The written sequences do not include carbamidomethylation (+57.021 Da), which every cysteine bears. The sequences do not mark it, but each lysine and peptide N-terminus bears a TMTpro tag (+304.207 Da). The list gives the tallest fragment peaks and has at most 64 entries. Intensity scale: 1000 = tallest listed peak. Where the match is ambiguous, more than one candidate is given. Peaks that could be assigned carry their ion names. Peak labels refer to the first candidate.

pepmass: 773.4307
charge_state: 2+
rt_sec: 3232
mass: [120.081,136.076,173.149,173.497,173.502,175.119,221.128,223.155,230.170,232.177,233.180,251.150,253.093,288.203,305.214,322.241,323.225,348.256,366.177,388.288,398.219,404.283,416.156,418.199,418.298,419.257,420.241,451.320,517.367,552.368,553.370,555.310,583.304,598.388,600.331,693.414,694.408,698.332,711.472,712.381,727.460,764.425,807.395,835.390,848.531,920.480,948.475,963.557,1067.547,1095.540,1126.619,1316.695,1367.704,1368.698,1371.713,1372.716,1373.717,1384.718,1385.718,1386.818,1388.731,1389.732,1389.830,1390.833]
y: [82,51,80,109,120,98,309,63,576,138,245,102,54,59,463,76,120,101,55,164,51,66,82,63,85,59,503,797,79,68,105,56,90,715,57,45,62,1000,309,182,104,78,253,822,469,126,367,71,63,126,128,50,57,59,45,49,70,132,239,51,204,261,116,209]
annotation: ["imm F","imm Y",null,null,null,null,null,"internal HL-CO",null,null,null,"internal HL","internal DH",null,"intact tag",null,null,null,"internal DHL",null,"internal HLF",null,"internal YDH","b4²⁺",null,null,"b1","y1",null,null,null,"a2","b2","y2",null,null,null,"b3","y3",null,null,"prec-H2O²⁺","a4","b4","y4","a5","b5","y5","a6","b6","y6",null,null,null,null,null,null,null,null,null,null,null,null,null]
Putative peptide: DYDHLFK - confident
Mods: only the fixed ones; Calculated monoisotopic mass: 1544.8484 Da; Bonds covered: 6 of 6; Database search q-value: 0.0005; Order not shown by the fragments: none

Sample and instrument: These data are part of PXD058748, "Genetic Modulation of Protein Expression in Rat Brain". The sample derives from Rattus norvegicus. Conditions of this sample: material: whole brain. Proteins were cut into peptides with trypsin. Acquisition details: instrument Orbitrap Fusion, fragmentation HCD.